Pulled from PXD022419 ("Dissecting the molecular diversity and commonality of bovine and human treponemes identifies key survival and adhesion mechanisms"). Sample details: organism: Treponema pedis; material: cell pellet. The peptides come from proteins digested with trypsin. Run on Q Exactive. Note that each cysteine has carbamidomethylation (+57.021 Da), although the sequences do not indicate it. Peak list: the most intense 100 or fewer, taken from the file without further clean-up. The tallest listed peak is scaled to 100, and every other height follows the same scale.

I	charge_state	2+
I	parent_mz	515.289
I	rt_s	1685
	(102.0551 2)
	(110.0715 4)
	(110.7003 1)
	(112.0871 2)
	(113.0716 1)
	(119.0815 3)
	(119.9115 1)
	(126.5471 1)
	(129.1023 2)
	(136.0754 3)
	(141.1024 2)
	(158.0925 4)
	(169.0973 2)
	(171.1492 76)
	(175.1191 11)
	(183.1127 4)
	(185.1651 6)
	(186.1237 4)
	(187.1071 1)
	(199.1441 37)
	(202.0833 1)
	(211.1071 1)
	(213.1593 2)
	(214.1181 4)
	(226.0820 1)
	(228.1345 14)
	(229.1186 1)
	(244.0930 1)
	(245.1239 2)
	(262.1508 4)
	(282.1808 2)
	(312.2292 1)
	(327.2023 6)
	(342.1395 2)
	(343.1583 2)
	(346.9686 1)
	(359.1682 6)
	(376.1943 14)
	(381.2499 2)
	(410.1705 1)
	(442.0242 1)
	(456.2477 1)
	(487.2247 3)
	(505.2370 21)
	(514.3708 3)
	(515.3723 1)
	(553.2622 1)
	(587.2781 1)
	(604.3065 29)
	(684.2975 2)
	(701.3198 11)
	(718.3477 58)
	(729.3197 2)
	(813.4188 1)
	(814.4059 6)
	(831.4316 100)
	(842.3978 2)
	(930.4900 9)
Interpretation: VVLNVENSR [99%]
Modifications: none | Elemental formula: C43H76N14O15 | Monoisotopic mass: 1028.5615 Da | Bond coverage: 7 of 8 | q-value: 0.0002 | Protein: PilZ domain-containing protein (TPE_2379, S6A1R1) | Neutral mass: 1028.563 Da
Fragment ions:
102.0551 → E immonium
112.0871 → R-NH3 immonium
158.0925 → y1-NH3
171.1492 → a2
175.1191 → y1
185.1651 → internal-VL-CO
186.1237 → internal-NV-CO
199.1441 → b2
202.0833 → internal-NS
211.1071 → internal-VE-H2O
213.1593 → internal-VL
214.1181 → internal-NV
226.0820 → internal-EN-H2O
228.1345 → internal-LN
229.1186 → internal-VE
244.0930 → internal-EN
245.1239 → y2-NH3
262.1508 → y2
312.2292 → b3
327.2023 → internal-VLN
343.1583 → internal-NVE
359.1682 → y3-NH3
376.1943 → y3
456.2477 → internal-LNVE
487.2247 → y4-H2O
505.2370 → y4
587.2781 → y5-NH3
604.3065 → y5
701.3198 → y6-NH3
718.3477 → y6
813.4188 → y7-H2O
814.4059 → y7-NH3
831.4316 → y7